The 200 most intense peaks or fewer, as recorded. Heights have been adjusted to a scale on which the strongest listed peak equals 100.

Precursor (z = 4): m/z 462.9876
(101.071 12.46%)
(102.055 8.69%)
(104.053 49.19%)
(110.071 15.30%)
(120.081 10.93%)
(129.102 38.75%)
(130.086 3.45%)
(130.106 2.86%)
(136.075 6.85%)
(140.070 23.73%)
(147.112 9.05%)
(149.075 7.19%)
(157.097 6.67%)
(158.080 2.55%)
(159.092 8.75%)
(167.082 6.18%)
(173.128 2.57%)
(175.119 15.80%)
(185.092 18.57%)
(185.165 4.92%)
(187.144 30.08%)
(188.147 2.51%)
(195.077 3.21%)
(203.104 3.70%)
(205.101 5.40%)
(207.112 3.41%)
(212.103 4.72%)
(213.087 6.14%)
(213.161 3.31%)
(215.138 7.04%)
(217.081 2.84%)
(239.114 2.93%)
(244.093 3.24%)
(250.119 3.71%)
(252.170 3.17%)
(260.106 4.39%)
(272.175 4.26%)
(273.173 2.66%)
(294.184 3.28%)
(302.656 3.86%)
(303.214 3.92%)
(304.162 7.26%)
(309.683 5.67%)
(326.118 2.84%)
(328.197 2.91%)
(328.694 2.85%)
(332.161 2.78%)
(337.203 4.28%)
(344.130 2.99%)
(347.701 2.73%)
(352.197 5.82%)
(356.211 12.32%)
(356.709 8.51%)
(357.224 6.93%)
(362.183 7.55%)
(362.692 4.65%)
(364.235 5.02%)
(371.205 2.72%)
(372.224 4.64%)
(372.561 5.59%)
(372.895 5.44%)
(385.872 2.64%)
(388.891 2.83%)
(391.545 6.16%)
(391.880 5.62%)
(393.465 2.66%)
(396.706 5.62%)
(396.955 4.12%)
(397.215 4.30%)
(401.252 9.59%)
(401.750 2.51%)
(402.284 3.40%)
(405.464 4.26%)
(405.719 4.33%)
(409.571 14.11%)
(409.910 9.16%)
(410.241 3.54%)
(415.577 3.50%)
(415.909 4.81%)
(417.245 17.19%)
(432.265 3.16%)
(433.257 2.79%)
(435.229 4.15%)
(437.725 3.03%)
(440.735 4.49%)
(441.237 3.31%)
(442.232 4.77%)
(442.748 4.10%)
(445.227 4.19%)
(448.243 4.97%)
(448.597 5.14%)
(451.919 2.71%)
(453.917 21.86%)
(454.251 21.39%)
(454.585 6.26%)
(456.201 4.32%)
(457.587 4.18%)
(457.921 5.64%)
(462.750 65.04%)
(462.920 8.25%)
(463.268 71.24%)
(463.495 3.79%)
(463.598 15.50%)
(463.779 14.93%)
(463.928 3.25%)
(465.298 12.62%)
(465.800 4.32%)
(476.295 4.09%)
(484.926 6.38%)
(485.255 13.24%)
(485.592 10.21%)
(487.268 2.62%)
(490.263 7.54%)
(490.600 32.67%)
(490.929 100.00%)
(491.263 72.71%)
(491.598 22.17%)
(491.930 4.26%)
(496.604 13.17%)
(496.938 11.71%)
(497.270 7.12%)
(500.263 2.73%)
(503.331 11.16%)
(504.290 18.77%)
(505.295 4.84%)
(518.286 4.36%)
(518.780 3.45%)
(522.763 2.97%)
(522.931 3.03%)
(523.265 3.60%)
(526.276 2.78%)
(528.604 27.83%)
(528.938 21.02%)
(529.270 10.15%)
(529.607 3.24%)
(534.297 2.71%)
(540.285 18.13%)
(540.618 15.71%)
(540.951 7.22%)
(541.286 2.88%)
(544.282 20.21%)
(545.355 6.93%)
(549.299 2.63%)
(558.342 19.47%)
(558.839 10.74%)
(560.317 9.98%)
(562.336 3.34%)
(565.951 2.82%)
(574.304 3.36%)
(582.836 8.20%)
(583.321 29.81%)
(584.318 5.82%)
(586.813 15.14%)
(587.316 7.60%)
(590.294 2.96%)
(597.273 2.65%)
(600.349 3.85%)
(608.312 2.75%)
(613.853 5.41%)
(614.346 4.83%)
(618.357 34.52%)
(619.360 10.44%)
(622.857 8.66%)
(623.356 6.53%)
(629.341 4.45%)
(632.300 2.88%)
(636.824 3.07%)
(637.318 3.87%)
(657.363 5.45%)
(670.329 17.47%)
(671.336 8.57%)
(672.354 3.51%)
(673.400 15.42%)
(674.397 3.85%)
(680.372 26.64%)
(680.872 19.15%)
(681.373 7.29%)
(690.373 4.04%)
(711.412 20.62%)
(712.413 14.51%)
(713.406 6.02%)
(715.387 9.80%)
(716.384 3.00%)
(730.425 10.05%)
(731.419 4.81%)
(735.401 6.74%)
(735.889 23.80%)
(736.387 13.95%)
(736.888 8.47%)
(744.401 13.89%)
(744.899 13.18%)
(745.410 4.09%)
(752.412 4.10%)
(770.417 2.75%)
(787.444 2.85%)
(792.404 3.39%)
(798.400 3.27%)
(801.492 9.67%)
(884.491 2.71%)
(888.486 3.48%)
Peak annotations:
y1 175.119
y2 304.162
y3 417.245
y4^2 273.173
y5 673.400
y5^2 337.203
y6 801.492
y6^2 401.252
y7^2 465.298
y8^2 558.342
y8^3 372.561
y9^2 622.857
y9^3 415.577
y10^2 680.372
y10^3 453.917
y11^2 744.401
y11^3 496.604
y12^3 540.285
y12^4 405.464
y5-H2O^2 328.197
y5-NH3^2 328.694
y9-H2O^2 613.853
y9-NH3^2 614.346
y11-H2O^2 735.401
y11-NH3^2 735.889
b2-H2O 213.087
b3-H2O 344.130
a1 102.055
a2 203.104
imm. Q 101.071
imm. M 104.053
imm. W 159.092
y8^3+i 372.895
y6^2+i 401.750
y12^4+i 405.719
y9^3+i 415.909
y10^3+i 454.251
y10^3+2i 454.585
y7^2+i 465.800
y11^3+i 496.938
y11^3+2i 497.270
y12^3+i 540.618
y12^3+2i 540.951
y12^3+3i 541.286
y8^2+i 558.839
y9^2+i 623.356
y10^2+i 680.872
y10^2+2i 681.373
y11-NH3^2+i 736.387
y11-NH3^2+2i 736.888
y11^2+i 744.899
Leading candidate: ETMQDEWKKQKLER, 99%
Elemental formula: C79H129N23O26S | Explained intensity: 28% | Bond coverage: 12 of 13 | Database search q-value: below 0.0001 | Species: Akkermansia muciniphila | Measured neutral mass: 1847.921 Da
Another precursor seems to contribute: TLHFNGVDTVRK (3+, m/z 462.92): y1 147.112, b2 215.138, y2 303.214, b3 352.197, y3 402.284, y4 503.331, y5 618.357, b6 670.329, y8 888.486

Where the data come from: Sample: Akkermansia muciniphila ATCC BAA-835. Sample conditions: strain: MucT (ATCC BAA-835); material: cells; medium: basal medium; treatment: vehicle control; time: 21 h. Digestion enzyme: trypsin. The instrument in this experiment was Orbitrap Exploris 480; ions were fragmented by HCD.